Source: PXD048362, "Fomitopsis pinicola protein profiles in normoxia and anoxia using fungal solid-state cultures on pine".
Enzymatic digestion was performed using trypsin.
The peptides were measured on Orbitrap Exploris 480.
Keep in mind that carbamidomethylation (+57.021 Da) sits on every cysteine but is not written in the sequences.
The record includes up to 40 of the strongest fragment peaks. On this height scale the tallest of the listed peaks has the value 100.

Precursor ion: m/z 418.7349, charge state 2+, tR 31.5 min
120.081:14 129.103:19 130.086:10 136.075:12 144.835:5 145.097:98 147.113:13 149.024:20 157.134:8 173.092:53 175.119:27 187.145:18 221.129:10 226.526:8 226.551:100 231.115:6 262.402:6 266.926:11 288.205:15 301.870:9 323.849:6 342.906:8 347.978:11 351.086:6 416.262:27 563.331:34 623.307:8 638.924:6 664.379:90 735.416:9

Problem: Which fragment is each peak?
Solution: y(1) +R = 175.119, y(2) +L = 288.205, y(3) +Q = 416.262, y(4) +F = 563.331, y(5) +T = 664.379, y(6) +A = 735.416, b(2) +TA = 173.092, a(2) = 145.097, immonium F = 120.081

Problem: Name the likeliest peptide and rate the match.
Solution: TATFQLR
P(correct): 0.99

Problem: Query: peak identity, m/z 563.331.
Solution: m/z 563.331 corresponds to y(4), i.e. the last 4 residues (FQLR), charge 1+.

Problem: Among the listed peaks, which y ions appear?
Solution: y1, y2, y3, y4, y5 and y6.

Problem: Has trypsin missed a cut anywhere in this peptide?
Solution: No, none.